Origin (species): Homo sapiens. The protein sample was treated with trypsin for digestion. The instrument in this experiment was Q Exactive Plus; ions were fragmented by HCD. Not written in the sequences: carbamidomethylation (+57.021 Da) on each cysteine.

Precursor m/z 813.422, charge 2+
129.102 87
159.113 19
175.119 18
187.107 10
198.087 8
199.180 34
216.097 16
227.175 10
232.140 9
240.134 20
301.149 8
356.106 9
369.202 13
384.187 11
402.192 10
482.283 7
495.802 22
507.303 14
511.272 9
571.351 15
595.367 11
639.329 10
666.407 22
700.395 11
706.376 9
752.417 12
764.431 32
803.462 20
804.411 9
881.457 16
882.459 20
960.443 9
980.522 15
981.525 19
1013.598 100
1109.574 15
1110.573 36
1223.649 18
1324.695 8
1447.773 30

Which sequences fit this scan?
{"[Gln->pyro-Glu]-QDEEKPLHALLHGR": "very strong"}

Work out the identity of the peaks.
1013.598 = y9, 666.407 = y6, 803.462 = y7, 175.119 = y1, 571.351 = y10²⁺, 507.303 = y9²⁺, 369.202 = y3, 700.395 = y12²⁺, 595.367 = y5, 960.443 = b8, 232.140 = y2, 356.106 = b3, 804.411 = precursor-H2O²⁺, 482.283 = y4

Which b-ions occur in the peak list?
b3 and b8.